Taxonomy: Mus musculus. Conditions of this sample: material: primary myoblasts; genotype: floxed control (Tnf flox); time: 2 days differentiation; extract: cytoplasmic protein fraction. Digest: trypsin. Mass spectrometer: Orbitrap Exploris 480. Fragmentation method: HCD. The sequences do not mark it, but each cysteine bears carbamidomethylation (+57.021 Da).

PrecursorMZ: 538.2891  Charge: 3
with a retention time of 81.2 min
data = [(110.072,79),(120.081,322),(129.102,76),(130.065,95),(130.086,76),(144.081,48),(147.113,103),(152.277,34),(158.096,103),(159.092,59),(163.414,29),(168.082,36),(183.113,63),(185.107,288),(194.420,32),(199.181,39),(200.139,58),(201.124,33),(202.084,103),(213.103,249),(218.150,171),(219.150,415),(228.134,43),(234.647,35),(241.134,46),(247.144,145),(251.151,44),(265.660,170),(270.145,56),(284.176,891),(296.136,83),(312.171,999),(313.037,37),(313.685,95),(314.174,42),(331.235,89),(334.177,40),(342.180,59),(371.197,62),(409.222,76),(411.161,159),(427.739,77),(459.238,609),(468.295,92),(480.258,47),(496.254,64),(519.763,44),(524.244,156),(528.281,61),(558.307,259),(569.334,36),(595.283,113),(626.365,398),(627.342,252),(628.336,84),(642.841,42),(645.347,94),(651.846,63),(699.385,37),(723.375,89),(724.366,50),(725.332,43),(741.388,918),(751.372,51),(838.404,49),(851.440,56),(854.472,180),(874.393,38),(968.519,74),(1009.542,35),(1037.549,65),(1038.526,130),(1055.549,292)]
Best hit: (+26)-VWFVSNIDGTHIAK, 0.90
Calculated monoisotopic mass: 1611.8409 Da
Mass error: +2.8 ppm
Backbone bonds with an ion: 12 of 13
Precursor neutral mass: 1611.845 Da
Order taken from the database: V1-W2
Fragment ions:
- y1, 147.113
- y2, 218.150
- y3, 331.235
- y4, 468.295
- y4²⁺, 234.647
- y5, 569.334
- y6, 626.365
- y6²⁺, 313.685
- y7, 741.388
- y7²⁺, 371.197
- y8, 854.472
- y8²⁺, 427.739
- y9, 968.519
- y10, 1055.549
- y10²⁺, 528.281
- b2, 312.171
- b3, 459.238
- b4, 558.307
- b5, 645.347
- y1-H2O, 129.102
- y1-NH3, 130.086
- y2-H2O, 200.139
- y2-NH3, 201.124
- y7-H2O, 723.375
- y7-NH3, 724.366
- y10-H2O, 1037.549
- y10-NH3, 1038.526
- y10-NH3²⁺, 519.763
- y12-NH3²⁺, 642.841
- a2, 284.176
- internal SN, 202.084
- internal FV-CO, 219.150
- internal NI, 228.134
- internal FV, 247.144
- internal HI, 251.151
- internal GTH, 296.136
- internal FVS, 334.177
- internal GTHI, 409.222
- internal DGTH, 411.161
- imm. H, 110.072
- imm. F, 120.081
- imm. W, 159.092